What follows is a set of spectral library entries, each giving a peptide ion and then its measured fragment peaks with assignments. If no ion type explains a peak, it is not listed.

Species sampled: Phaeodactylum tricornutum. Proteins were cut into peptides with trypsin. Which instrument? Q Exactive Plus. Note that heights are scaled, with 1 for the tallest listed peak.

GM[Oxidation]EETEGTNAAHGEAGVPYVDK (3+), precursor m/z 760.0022
1242.603=0.09 = y_12
1171.568=0.21 = y_11
1034.514=0.26 = y_10
908.427=0.14 = y_18(2+)
857.908=0.06 = y_17(2+)
848.448=0.11 = y_8
793.383=0.19 = y_16(2+)
777.415=0.07 = y_7
621.322=1.00 = y_5
586.288=0.14 = y_11(2+)
524.270=0.11 = y_4
475.218=0.25 = internal PYVD
399.147=0.12 = b_4-CH4SO
361.206=0.27 = y_3
360.191=0.13 = internal VPY
334.105=0.21 = b_3
270.107=0.28 = b_3-CH4SO
262.139=0.41 = y_2
261.122=0.26 = internal PY
259.092=0.11 = internal EE
241.082=0.09 = internal EE-H2O
233.127=0.17 = internal PY-CO
231.097=0.09 = internal ET
213.086=0.09 = internal ET-H2O
205.063=0.52 = b_2
159.076=0.06 = internal GT
ID confidence: 99%

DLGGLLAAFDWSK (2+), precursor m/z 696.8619
1164.602=0.14 = y_11
937.469=0.16 = y_8
753.343=0.13 = y_6
682.312=0.13 = y_5
420.222=0.19 = y_3
405.172=0.12 = internal AAFD
343.159=0.42 = b_4
229.116=0.18 = b_2
228.132=0.14 = internal LGG
216.133=0.14 = y_2-H2O
201.123=1.00 = a_2
159.091=0.30 = W immonium
129.102=0.11 = y_1-H2O
120.080=0.50 = F immonium
ID confidence: 99%